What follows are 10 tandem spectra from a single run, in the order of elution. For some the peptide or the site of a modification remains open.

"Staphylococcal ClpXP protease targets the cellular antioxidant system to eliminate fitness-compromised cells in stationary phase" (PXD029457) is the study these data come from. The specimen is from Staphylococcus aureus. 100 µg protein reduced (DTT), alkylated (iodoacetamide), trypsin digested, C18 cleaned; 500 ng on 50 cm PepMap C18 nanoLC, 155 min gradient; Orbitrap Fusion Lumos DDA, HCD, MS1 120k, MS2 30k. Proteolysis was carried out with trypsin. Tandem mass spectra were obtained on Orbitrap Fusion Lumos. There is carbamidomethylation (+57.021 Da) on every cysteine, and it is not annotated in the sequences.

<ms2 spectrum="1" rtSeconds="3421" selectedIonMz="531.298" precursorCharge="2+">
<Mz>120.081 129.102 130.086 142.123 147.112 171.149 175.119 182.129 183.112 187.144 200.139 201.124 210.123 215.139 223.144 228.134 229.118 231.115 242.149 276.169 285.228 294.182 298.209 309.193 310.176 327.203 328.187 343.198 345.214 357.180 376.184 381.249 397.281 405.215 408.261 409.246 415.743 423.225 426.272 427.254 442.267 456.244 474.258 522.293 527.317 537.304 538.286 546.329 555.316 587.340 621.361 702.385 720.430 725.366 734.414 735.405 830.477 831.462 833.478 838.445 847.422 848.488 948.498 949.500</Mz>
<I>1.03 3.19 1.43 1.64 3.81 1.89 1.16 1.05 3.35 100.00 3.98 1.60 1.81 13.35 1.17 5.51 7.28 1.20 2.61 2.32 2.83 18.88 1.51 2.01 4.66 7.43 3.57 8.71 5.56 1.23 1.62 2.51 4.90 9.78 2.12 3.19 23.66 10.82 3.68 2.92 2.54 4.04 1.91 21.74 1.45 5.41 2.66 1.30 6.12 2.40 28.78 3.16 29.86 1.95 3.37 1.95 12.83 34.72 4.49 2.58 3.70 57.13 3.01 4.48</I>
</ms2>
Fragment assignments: y1 = 147.11, y3 = 345.21, y4 = 474.26, y5 = 587.34, y6 = 734.41, y7 = 833.48, y8 = 948.50, b2 = 229.12, b3 = 328.19, y1-H2O = 129.10, y1-NH3 = 130.09, y3-H2O = 327.20, y4-H2O = 456.24, b3-H2O = 310.18, a2 = 201.12, precursor-H2O^2+ = 522.29, immonium F = 120.08
Candidate sequences:
#1 IDVFLEPTK (prob. 90%)
Calculated monoisotopic mass: 1060.5805 Da | Share of listed intensity explained: 15%

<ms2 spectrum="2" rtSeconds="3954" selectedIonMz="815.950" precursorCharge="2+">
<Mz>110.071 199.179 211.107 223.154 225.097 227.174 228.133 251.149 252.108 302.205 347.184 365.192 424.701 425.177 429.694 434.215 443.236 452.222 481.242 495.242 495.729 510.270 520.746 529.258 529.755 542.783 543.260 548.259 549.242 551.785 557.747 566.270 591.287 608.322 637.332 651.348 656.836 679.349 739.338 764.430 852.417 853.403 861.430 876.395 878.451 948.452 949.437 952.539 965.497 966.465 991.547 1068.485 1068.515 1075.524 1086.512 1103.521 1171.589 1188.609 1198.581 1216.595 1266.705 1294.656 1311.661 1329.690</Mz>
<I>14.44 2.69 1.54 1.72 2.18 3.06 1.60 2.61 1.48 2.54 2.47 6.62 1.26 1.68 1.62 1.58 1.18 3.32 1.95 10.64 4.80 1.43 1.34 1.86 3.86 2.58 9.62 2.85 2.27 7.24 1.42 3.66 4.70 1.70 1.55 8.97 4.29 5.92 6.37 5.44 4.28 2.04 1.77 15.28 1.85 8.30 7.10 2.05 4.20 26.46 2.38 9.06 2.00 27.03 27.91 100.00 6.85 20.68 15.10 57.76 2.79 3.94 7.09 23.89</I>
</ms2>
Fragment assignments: y3 = 302.21, y9 = 952.54, y12 = 1266.71, b2 = 228.13, b3 = 365.19, b4 = 452.22, b5 = 566.27, b6 = 679.35, b9 = 966.47, b10 = 1103.52, b11 = 1216.60, b12 = 1329.69, b2-NH3 = 211.11, b3-H2O = 347.18, b4-H2O = 434.22, b5-H2O = 548.26, b5-NH3 = 549.24, b9-H2O = 948.45, b9-NH3 = 949.44, b10-NH3 = 1086.51, b10-H2O^2+ = 543.26, b11-H2O = 1198.58, b12-H2O = 1311.66, b12-NH3^2+ = 656.84, a10 = 1075.52, a11 = 1188.61, LL-CO internal = 199.18, HL-CO internal = 223.15, HS internal = 225.10, LL internal = 227.17, HL internal = 251.15, NH internal = 252.11, GTEH internal = 425.18, TEHL internal = 481.24, immonium H = 110.07
Candidate sequences:
#1 LNHSNIGTEHLLLGL (prob. 99%)
Calculated monoisotopic mass: 1629.8839 Da | Share of listed intensity explained: 77%

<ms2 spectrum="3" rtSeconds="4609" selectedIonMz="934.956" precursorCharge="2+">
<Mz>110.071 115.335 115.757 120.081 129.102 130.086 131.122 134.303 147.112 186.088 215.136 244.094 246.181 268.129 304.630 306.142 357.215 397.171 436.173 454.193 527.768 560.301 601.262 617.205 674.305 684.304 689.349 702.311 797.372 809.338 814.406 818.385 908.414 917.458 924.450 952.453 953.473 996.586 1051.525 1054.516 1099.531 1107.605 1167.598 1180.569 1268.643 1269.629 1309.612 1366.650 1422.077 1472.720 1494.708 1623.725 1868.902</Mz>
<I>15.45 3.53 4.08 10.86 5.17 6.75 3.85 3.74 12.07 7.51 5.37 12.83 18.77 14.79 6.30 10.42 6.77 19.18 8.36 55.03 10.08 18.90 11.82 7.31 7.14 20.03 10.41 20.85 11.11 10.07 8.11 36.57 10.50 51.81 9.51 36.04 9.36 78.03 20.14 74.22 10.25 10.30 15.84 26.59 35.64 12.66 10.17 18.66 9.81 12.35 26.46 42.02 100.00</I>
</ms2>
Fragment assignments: y1 = 147.11, y2 = 246.18, y5 = 560.30, y6 = 689.35, y7 = 818.39, y8 = 917.46, y9 = 1054.52, y9^2+ = 527.77, y10 = 1167.60, y11 = 1268.64, y13 = 1472.72, b3 = 268.13, b4 = 397.17, b5 = 454.19, b6 = 601.26, b7 = 702.31, b9 = 952.45, b10 = 1051.53, b11 = 1180.57, b12 = 1309.61, b13 = 1366.65, b14 = 1494.71, b15 = 1623.73, y1-H2O = 129.10, y1-NH3 = 130.09, y3-H2O = 357.22, b7-H2O = 684.30, b8-H2O = 797.37, precursor = 1868.90, GQ internal = 186.09, GEG internal = 244.09, GFT internal = 306.14, immonium H = 110.07, immonium F = 120.08
Candidate sequences:
#1 LN(-nh3)GEGFTLHVEEGQEVK (prob. 70%)
#2 other (prob. 30%)

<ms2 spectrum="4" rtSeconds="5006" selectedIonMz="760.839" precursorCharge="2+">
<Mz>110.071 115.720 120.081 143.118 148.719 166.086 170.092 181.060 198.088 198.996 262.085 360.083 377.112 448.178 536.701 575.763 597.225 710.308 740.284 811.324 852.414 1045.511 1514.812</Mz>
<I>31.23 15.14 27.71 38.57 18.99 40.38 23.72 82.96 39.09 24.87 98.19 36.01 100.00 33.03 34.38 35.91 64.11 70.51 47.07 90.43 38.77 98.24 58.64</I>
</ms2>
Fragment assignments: y1 = 166.09, b2 = 262.09, b3 = 377.11, b10^2+ = 536.70, b2-CH4SO = 198.09, b3-NH3 = 360.08, immonium H = 110.07, immonium F = 120.08
Candidate sequences:
#1 NM(ox)DVTDDGHAIGLF (prob. 85%)
#2 other (prob. 15%)
Calculated monoisotopic mass: 1519.6613 Da | Share of listed intensity explained: 35%

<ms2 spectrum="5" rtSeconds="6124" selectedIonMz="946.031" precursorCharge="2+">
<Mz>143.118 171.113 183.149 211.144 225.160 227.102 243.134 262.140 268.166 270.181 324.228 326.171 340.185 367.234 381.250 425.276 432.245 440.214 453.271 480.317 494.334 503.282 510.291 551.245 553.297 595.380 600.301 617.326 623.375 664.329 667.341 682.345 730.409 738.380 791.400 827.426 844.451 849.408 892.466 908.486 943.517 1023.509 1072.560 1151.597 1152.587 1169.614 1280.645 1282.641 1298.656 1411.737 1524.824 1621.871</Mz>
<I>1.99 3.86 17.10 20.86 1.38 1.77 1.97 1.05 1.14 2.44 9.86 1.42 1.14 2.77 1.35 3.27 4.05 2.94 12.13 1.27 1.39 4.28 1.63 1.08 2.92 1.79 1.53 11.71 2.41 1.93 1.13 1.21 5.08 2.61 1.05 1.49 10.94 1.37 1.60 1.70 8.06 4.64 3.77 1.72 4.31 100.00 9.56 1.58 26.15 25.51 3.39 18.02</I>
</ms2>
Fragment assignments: y2 = 262.14, y3 = 432.25, y4 = 503.28, y5 = 617.33, y6 = 730.41, y7 = 844.45, y8 = 943.52, y9 = 1072.56, y10 = 1169.61, y11 = 1298.66, y12 = 1411.74, y13 = 1524.82, y14 = 1621.87, b2 = 171.11, b3 = 270.18, b4 = 367.23, b5 = 480.32, y5-NH3 = 600.30, y7-NH3 = 827.43, y10-H2O = 1151.60, y10-NH3 = 1152.59, y11-H2O = 1280.65, a2 = 143.12, PI-CO internal = 183.15, PI internal = 211.14, EP internal = 227.10, IE internal = 243.13, PII internal = 324.23, PEV internal = 326.17, IEP internal = 340.19, PEVN internal = 440.21, PIIE internal = 453.27, PEVNI internal = 553.30, PEVNIN internal = 667.34
Candidate sequences:
#1 GLVPIIEPEVNINAK(ac)DK (prob. 90%)
Calculated monoisotopic mass: 1890.0462 Da | Share of listed intensity explained: 91%

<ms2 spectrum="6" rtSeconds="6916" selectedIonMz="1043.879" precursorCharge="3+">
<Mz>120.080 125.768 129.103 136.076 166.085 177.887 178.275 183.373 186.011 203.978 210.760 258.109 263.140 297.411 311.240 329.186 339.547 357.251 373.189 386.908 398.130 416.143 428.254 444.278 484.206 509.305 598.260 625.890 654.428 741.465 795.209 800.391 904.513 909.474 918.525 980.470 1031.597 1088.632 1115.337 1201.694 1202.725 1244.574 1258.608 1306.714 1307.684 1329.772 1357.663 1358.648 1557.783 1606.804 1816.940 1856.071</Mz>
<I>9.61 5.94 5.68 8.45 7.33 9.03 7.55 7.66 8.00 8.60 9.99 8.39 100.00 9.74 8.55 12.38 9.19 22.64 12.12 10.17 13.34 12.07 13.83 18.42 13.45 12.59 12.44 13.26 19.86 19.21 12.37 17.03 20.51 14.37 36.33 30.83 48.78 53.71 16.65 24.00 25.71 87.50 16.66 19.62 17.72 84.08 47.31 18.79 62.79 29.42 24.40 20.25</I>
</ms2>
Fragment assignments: y3 = 357.25, y4 = 444.28, y6 = 654.43, y7 = 741.47, y8 = 904.51, y12 = 1306.71, y15 = 1606.80, y17 = 1816.94, b3 = 329.19, b4 = 428.25, y1-H2O = 129.10, b5-H2O = 509.31, immonium Y = 136.08
Candidate sequences:
#1 TINVVDTTAPTVTPIGDQSSEVYSPISPIK (prob. 90%)
Calculated monoisotopic mass: 3128.6129 Da | Share of listed intensity explained: 20%

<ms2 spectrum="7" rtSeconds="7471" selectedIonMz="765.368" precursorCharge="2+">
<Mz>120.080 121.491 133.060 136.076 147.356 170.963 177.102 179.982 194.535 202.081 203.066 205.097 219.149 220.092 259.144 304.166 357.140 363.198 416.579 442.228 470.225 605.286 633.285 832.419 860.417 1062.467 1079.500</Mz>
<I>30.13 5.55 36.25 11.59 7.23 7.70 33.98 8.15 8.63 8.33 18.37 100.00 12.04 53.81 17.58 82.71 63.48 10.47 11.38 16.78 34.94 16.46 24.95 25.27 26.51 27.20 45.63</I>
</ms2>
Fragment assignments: y1 = 133.06, y2 = 220.09, y11 = 1079.50, b2 = 205.10, b3 = 304.17, y2-H2O = 202.08, y2-NH3 = 203.07, y11-NH3 = 1062.47, a2 = 177.10, PGSD internal = 357.14, PGSDI internal = 470.23, PGSDIY internal = 633.29, immonium F = 120.08, immonium Y = 136.08
Candidate sequences:
#1 GFVFPGSDIYGGLSN (prob. 90%)
Calculated monoisotopic mass: 1528.7198 Da | Share of listed intensity explained: 77%

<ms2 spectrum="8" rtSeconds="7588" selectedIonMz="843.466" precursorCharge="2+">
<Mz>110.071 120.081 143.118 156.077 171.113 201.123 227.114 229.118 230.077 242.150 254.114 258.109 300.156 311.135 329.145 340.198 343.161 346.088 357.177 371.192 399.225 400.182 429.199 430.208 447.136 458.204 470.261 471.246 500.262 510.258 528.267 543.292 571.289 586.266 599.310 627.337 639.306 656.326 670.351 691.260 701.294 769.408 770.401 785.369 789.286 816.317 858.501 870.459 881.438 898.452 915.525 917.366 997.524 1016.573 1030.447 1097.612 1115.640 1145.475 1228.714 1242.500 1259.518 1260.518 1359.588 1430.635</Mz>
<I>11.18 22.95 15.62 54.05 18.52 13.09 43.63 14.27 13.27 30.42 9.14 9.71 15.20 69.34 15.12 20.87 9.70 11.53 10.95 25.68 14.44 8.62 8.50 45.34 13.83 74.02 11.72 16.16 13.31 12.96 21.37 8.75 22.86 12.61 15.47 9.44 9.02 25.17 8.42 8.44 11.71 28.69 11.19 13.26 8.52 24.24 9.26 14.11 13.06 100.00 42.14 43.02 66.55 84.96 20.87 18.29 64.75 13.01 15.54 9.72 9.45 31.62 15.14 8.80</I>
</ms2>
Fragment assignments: y9 = 858.50, y10 = 915.53, y11 = 1016.57, y12 = 1115.64, y13 = 1228.71, b3 = 254.11, b4 = 311.14, b5 = 458.20, b6 = 571.29, b7 = 670.35, y12-H2O = 1097.61, a5 = 430.21, a6 = 543.29, immonium F = 120.08
Candidate sequences:
#1 VN(-nh3)GGFIVTGGSANLLGVK (prob. 40%)
#2 other (prob. 60%)

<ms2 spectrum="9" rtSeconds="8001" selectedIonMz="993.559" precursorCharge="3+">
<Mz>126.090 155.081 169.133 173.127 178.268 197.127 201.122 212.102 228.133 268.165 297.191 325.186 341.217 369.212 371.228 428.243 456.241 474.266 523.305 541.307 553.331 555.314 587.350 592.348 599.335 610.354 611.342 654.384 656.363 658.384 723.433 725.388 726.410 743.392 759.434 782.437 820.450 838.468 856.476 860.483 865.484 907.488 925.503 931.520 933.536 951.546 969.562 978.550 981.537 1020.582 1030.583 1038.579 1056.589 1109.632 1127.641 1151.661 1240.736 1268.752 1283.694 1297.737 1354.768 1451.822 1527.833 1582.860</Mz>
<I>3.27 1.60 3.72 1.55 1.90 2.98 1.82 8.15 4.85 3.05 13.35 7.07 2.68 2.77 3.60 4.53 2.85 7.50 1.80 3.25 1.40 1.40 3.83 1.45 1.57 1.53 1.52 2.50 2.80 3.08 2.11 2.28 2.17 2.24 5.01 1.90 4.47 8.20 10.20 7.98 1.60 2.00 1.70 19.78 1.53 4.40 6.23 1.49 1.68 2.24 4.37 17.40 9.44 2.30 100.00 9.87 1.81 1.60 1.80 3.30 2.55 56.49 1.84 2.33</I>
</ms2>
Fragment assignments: y6 = 474.27, y7 = 587.35, y8 = 658.38, y9 = 759.43, y10 = 860.48, y11 = 931.52, y12 = 1030.58, y13 = 1127.64, y14 = 1240.74, y15 = 1297.74, y16 = 1354.77, y17 = 1451.82, y17^2+ = 726.41, y18 = 1582.86, b2 = 201.12, b3 = 371.23, b4 = 428.24, b6 = 656.36, b7 = 743.39, b8 = 856.48, b9 = 969.56, b10 = 1056.59, b12 = 1268.75, b14 = 1527.83, y13-H2O = 1109.63, y13-H2O^2+ = 555.31, b7-H2O = 725.39, b8-H2O = 838.47, b9-H2O = 951.55, b10-H2O = 1038.58, b11-H2O = 1151.66, a2 = 173.13, PG internal = 155.08, PV-CO internal = 169.13, PV internal = 197.13, PGG internal = 212.10, K(ac)G internal = 228.13, GIP internal = 268.17, PGGI internal = 325.19, LK(ac)G internal = 341.22, PVAT internal = 369.21, K(ac)GLD internal = 456.24, immonium K(ac)-NH3 = 126.09
Candidate sequences:
#1 SLK(ac)GLDSLLSIVQMPGGIPVATTAIGAAGAK (prob. 75%)
#2 (ac)-SLKGLDSLLSIVQMPGGIPVATTAIGAAGAK (prob. 5%)
#3 (ac)-SLKGIDSLLSIVQMPGGIPVATTAIGAAGAK (prob. 5%)

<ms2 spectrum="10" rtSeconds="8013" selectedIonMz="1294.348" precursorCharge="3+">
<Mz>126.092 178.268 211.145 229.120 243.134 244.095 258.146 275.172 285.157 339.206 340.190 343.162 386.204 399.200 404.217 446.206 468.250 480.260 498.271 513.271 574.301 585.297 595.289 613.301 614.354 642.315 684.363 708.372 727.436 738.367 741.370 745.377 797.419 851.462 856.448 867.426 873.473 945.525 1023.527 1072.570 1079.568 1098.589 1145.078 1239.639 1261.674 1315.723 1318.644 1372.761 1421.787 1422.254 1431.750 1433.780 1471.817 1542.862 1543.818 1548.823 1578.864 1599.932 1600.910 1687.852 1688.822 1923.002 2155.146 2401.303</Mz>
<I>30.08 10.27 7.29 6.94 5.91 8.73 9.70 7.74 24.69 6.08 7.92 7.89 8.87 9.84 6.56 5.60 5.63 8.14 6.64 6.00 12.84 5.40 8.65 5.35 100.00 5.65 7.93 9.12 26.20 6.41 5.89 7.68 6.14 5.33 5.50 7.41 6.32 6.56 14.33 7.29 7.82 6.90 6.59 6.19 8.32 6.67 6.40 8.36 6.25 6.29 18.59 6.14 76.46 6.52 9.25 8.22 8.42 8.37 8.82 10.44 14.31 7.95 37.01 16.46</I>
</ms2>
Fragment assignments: y2 = 275.17, y3 = 404.22, y5 = 614.35, y6 = 727.44, y10 = 1261.67, y12 = 1471.82, y20 = 2401.30, b3 = 285.16, b5 = 399.20, b6 = 498.27, b7 = 613.30, b9 = 797.42, y2-NH3 = 258.15, y3-H2O = 386.20, y18-H2O = 2155.15, b6-H2O = 480.26, b7-H2O = 595.29, b8-H2O = 708.37, PL internal = 211.15, DL internal = 229.12, LE internal = 243.13, NE internal = 244.10, ELP internal = 340.19, NEV internal = 343.16, PNSF internal = 446.21, PLEQ internal = 468.25, PNSFK internal = 574.30, PLYELE internal = 745.38, immonium K(ac)-NH3 = 126.09
Candidate sequences:
#1 GGK(ac)GGVDLANEVLEVIDQPNSFKPLYELELPLEQK (prob. 40%)
#2 other (prob. 60%)